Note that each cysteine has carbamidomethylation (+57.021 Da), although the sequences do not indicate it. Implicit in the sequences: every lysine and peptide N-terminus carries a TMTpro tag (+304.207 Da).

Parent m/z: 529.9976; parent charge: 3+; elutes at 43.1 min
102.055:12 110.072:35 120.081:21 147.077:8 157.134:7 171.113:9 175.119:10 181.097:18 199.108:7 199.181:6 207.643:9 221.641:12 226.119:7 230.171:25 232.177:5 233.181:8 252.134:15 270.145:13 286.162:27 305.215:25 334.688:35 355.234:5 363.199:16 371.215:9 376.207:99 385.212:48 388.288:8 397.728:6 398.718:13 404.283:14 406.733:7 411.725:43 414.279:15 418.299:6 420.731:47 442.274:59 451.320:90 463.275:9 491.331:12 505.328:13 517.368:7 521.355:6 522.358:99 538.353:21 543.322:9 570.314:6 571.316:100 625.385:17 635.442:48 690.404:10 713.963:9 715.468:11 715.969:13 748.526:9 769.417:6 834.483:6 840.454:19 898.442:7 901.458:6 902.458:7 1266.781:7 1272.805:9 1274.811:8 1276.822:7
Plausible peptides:
1. HQ[Deamidated]PTAIIAK	very strong
Formula: C60[13C]14H124N14[15N]4O19; Explained intensity: 70%; Bonds covered: 8 of 8; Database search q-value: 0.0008; Protein match: Transketolase (TKT, P29401); Protein's organism: Homo sapiens; Order not fixed by the main ion series: none
Annotated peaks: b2 at 571.316, y2 at 522.358, b4-H2O++ at 376.207, y1 at 451.320, b1 at 442.274, b4++ at 385.212, y3 at 635.442, b5++ at 420.731, b5-H2O++ at 411.725, b3++ at 334.688, immonium H at 110.072, b2++ at 286.162, cleaved tag at 305.215, b5 at 840.454, int PT-H2O at 181.097, a1 at 414.279, int PTA-H2O at 252.134, y2-NH3 at 505.328, int PTA at 270.145, b1++ at 221.641, a2 at 543.322, y4 at 748.526, int PT-CO at 171.113, int PT at 199.108, b4 at 769.417

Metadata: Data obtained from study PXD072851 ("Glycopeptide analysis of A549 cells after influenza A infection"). The sample: organism: Homo sapiens; influenza A virus; strain: A549; material: cells; fraction: F14. Digest: trypsin. Method used for fragmentation: HCD.